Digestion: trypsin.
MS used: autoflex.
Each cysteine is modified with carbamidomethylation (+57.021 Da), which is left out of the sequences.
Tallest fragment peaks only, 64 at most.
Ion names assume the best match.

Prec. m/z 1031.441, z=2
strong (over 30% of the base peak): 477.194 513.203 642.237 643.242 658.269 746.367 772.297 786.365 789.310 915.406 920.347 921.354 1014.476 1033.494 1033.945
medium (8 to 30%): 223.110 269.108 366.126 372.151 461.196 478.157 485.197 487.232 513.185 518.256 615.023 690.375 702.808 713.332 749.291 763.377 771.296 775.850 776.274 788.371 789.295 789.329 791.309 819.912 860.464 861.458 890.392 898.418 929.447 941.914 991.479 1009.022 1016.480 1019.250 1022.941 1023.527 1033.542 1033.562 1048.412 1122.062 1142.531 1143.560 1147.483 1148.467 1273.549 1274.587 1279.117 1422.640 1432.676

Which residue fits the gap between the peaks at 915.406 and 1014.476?
Gap 99.070: valine (V), residue mass 99.068.

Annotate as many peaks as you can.
658.269: y5
786.365: y6
915.406: y7
1014.476: y8
1142.531: y9
366.126: b3
513.203: b4
642.237: b5
789.310: b6
920.347: b7
1048.412: b8
1147.483: b9
702.808: b11^2
771.296: b6-H2O
223.110: a2
477.194: PYES internal
518.256: EKPY internal
921.354: b7 isotope

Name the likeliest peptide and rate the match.
1. SYDFEFMQVEKPYESY 0.99